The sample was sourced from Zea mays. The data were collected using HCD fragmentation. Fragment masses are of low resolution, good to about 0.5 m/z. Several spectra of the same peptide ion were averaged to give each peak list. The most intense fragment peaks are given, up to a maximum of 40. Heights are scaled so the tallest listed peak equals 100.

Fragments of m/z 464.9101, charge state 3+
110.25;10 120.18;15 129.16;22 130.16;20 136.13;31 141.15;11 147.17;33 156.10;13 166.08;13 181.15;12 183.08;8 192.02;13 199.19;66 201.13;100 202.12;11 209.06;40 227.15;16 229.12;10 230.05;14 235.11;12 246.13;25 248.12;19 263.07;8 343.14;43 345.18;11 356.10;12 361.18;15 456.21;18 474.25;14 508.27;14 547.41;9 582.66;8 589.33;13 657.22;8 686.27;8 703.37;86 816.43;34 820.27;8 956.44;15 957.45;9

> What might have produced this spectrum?
DIAHFETAYVVK (secure)

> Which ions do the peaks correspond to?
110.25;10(none) 120.18;15(Imm-F) 129.16;22(y1-H2O+) 130.16;20(none) 136.13;31(Imm-Y) 141.15;11(none) 147.17;33(y1+) 156.10;13(none) 166.08;13(none) 181.15;12(none) 183.08;8(none) 192.02;13(none) 199.19;66(none) 201.13;100(a2+) 202.12;11(none) 209.06;40(none) 227.15;16(none) 229.12;10(b2+) 230.05;14(none) 235.11;12(none) 246.13;25(y2+) 248.12;19(none) 263.07;8(none) 343.14;43(none) 345.18;11(y3+) 356.10;12(none) 361.18;15(none) 456.21;18(none) 474.25;14(none) 508.27;14(y4+) 547.41;9(y9++) 582.66;8(y10++) 589.33;13(none) 657.22;8(none) 686.27;8(none) 703.37;86(none) 816.43;34(none) 820.27;8(none) 956.44;15(y8+) 957.45;9(y8+ iso1)

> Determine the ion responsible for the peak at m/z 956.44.
The peak at m/z 956.44 comes from y8+, that is, the last 8 residues (FETAYVVK), charge 1+.

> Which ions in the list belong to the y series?
y1, y2, y3, y4, y8, y9 and y10.

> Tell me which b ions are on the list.
b2.

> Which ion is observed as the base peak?
The peak at m/z 201.13 is the ion a2+, which here means the first 2 residues (DI), charge 1+, minus CO.